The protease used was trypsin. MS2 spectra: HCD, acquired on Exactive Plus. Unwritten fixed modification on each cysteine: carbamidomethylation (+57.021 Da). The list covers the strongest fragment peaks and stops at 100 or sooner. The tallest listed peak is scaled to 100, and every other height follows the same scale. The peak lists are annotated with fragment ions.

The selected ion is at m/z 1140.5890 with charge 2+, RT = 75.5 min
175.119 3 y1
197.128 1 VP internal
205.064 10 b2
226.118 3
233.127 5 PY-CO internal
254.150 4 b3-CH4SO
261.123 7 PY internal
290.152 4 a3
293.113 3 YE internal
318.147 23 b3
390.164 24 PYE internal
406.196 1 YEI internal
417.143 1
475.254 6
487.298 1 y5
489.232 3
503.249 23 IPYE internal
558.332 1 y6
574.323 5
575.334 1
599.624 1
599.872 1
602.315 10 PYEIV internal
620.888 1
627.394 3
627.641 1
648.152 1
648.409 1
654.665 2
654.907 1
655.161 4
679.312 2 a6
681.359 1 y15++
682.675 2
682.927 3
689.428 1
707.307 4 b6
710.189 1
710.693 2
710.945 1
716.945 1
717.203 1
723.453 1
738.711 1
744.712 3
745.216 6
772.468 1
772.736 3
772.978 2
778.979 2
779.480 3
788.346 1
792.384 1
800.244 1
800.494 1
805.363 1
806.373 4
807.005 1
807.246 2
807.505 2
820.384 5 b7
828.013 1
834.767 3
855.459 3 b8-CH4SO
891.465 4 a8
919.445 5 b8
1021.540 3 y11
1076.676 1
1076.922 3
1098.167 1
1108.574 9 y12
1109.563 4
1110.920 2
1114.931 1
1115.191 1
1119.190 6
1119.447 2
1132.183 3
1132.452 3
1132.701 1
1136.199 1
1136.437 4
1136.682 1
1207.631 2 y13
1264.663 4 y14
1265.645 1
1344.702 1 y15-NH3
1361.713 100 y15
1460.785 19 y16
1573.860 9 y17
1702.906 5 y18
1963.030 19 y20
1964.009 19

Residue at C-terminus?
R (arginine).

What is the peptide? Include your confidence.
M(ox)GIPYEIVPGVSSYAAAAAAIGR
Confidence: near certain, 99%

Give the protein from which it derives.
Precorrin-4 C11-methyltransferase (Moth_1092, Q2RJI3), residues 100 to 122 (other genes whose proteins hold it: 1).